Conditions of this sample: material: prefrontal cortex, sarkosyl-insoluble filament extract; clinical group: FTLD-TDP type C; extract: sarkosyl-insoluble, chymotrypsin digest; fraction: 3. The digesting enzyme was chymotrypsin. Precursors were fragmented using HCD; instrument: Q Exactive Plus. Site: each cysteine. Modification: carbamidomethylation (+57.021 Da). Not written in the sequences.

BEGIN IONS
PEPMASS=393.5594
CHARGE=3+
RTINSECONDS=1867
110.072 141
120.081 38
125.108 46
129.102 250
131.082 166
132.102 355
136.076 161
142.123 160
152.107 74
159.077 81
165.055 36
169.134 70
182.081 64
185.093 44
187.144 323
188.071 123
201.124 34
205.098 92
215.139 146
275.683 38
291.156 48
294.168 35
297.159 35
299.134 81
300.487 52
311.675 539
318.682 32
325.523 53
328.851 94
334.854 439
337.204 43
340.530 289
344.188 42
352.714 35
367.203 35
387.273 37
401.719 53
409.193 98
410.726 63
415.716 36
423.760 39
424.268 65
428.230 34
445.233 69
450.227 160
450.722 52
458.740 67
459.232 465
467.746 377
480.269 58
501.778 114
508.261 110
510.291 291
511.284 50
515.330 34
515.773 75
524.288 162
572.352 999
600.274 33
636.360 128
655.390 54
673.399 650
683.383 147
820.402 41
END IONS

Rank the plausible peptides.
#1 HRDVKPSNIL - 0.99

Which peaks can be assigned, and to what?
110.07 (imm H), 132.10 (y1), 205.10 (b3++), 294.17 (b2), 299.13 (PSN internal), 318.68 (b5++), 367.20 (b6++), 401.72 (b7-H2O++), 409.19 (b3), 410.73 (b7++), 458.74 (b8-H2O++), 459.23 (b8-NH3++), 467.75 (b8++), 480.27 (a4), 508.26 (b4), 515.77 (b9-NH3++), 524.29 (b9++), 636.36 (b5)